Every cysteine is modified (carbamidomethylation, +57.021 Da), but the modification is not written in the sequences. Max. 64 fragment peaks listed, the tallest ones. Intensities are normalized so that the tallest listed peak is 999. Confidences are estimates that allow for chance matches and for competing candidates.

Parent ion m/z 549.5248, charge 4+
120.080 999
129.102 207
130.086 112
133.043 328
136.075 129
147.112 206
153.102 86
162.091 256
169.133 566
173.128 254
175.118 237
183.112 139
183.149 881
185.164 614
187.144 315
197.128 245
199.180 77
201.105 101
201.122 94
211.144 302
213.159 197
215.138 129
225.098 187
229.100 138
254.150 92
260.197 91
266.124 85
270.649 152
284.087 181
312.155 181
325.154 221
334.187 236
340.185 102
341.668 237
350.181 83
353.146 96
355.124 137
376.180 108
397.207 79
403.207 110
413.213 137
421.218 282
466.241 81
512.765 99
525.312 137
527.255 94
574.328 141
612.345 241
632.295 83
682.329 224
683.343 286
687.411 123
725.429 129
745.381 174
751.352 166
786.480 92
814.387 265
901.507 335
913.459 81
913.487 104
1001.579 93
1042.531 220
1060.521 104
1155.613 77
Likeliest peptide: (+26.02)-VAHSFNCTPIEGMLSHQLK
Posterior probability: 0.90
Modifications: an acetaldehyde adduct on the N-terminus | Error: +1.7 ppm | Matched intensity: 40% | Bond coverage: 12 of 18 | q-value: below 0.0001 | Protein's organism: Homo sapiens | Neutral mass: 2194.070 Da | Residues whose order the peaks leave open: V1-A2, F5-N6, C7-P9, G12-M13, H16-Q17
Fragment assignments:
y1	147.112
y2	260.197
y4	525.312
y5	612.345
y6	725.429
y8	913.487
y9	1042.531
y10	1155.613
b2	197.128
b3	334.187
b4	421.218
b6	682.329
b6++	341.668
y1-H2O	129.102
y1-NH3	130.086
y9-H2O++	512.765
b4-H2O	403.207
a2	169.133
int. PIE	340.185
int. PIEG	397.207
int. LSHQ	466.241
imm. F	120.080
imm. C(cam)	133.043

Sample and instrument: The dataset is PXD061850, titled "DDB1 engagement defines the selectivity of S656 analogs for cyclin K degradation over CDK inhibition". Biological source: Homo sapiens. Protein digestion was performed with trypsin. These are HCD spectra acquired on Q Exactive HF.